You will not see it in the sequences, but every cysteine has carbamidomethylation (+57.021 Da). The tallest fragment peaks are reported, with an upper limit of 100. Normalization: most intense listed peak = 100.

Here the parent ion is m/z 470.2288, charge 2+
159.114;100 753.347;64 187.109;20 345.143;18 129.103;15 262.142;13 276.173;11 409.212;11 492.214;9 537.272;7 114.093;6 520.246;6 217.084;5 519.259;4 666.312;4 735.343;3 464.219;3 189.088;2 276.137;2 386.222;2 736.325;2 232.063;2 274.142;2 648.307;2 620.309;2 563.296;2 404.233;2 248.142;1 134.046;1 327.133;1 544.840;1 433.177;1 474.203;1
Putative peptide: SVSEQFKD 99%
Chemical formula: C40H62N10O16
Precursor mass error: +9.1 ppm
Protein match: ATPase GET3 (GET3, O43681)
Protein's organism: Homo sapiens
Marked peaks: y1 134.05, a2 159.11, b2 187.11, internal-SE-CO 189.09, internal-SE 217.08, internal-QF-CO 248.14, y2 262.14, b3 274.14, internal-QF 276.14, internal-FK 276.17, internal-SEQ-H2O 327.13, internal-SEQ 345.14, internal-QFK 404.23, y3 409.21, internal-SEQF 492.21, y4-H2O 519.26, y4-NH3 520.25, y4 537.27, y5-H2O 648.31, y5 666.31, y6-H2O 735.34, y6-NH3 736.33, y6 753.35

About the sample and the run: The specimen is from Homo sapiens. Fragment ions were generated by HCD.